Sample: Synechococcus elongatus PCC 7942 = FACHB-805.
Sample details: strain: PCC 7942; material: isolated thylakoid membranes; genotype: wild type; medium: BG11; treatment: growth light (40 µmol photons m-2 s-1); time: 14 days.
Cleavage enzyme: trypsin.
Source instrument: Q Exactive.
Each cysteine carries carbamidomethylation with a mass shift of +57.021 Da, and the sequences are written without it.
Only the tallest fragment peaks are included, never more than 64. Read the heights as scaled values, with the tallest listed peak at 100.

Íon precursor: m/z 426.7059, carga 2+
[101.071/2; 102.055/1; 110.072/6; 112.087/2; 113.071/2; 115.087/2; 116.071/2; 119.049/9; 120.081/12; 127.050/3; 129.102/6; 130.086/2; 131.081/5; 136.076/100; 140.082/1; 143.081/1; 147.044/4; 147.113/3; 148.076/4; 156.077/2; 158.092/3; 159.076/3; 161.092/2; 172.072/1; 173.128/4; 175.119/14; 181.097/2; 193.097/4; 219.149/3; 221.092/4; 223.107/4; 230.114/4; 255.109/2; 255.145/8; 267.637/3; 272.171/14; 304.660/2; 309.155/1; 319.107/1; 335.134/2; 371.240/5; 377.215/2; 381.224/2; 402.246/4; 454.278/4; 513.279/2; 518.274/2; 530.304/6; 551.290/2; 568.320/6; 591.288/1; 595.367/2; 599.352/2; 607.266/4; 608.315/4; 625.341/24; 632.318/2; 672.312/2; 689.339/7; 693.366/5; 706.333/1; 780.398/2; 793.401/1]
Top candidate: YGNM(+15.99)VPR
Reliability: near certain
Error: +1.5 ppm
Share of listed intensity explained: 60%
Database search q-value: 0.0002
Observed mass: 851.397 Da
Order not fixed by the main ion series: none
Peaks accounted for: 175.119 (y1), 272.171 (y2), 371.240 (y3), 518.274 (y4), 632.318 (y5), 689.339 (y6), 221.092 (b2), 335.134 (b3), 158.092 (y1-NH3), 255.145 (y2-NH3), 454.278 (y4-CH4SO), 568.320 (y5-CH4SO), 625.341 (y6-CH4SO), 672.312 (y6-NH3), 193.097 (a2), 172.072 (int GN), 319.107 (int GNM(+15.99)), 112.087 (immonium R-NH3), 136.076 (immonium Y)